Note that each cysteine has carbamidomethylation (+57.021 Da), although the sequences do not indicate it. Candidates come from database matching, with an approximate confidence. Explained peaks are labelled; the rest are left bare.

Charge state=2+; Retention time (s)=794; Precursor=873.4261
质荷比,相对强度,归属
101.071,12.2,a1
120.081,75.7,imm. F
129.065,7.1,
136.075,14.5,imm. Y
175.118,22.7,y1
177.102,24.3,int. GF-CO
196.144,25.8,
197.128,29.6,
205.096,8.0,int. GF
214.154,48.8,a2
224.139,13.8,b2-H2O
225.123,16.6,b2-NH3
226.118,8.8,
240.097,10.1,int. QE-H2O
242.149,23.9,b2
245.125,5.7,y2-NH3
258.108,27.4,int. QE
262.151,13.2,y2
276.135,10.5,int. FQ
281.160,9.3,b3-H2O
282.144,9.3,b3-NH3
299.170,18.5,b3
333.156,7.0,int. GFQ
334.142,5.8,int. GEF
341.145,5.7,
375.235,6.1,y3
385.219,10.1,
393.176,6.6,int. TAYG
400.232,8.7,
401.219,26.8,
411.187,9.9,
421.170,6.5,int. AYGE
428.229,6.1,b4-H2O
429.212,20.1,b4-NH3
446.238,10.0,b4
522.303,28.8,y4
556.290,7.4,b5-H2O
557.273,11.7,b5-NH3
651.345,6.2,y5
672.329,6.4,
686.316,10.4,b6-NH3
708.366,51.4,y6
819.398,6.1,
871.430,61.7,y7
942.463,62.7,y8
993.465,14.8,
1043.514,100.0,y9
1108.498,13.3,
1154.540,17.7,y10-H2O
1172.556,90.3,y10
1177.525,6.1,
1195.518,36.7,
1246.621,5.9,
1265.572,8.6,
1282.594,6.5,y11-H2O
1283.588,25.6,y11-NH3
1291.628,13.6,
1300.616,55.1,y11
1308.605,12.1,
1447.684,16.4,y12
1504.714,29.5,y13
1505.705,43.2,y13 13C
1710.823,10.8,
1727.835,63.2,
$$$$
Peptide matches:
* QLGFQETAYGEFLSR - confident, 99%
Molecular formula: C79H116N20O25
Monoisotopic mass: 1744.8420 Da

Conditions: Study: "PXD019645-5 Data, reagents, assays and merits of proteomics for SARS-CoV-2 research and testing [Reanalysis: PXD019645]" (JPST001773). The sample was digested using trypsin. What were the spectra measured on? Orbitrap Fusion Lumos.